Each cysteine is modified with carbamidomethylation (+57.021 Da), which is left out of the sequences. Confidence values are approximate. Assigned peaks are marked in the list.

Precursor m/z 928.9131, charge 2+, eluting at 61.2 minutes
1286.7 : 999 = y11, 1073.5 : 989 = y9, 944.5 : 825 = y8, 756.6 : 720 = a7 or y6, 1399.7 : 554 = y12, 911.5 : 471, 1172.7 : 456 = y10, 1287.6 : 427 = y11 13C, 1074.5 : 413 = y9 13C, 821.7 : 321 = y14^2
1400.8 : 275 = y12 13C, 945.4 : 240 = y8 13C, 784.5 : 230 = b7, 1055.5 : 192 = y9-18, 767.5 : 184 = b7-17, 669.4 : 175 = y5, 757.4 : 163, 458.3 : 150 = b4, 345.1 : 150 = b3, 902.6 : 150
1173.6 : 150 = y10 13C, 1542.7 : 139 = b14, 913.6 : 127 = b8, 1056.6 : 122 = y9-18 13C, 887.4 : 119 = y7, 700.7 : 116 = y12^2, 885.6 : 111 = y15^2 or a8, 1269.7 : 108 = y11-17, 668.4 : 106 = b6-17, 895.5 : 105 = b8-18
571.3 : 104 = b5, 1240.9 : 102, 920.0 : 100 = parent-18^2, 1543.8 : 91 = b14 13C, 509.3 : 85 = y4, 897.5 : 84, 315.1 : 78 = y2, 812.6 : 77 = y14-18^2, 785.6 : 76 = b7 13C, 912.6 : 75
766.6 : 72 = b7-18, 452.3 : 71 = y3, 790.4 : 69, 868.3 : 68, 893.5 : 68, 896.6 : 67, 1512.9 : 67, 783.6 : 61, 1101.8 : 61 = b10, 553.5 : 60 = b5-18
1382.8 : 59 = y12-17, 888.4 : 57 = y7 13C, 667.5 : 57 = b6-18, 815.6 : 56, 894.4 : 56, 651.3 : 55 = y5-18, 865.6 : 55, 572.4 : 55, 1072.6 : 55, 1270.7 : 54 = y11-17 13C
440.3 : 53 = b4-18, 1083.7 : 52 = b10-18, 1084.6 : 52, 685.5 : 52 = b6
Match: SQEILNVEGMSCGHCK[+8.0142] (prob. 99%)
Modifications: a heavy SILAC label on K16 | Formula: C67[13C]6H121N21[15N]2O27S3 | Calculated mass: 1855.8106 Da | Matched intensity: 85% | Source protein: Copper chaperone CopZ (copZ, A6QK48) | Location: 2-17 | Stretches of unproven order: S1-Q2, C15-K16

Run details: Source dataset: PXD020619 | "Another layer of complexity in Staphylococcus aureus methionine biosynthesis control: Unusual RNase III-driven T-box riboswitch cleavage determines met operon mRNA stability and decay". The sample derives from Staphylococcus aureus subsp. aureus str. Newman. Proteins were digested with trypsin. Fragmentation = CID. Fragments were measured at unit resolution, so match them within 0.5 m/z.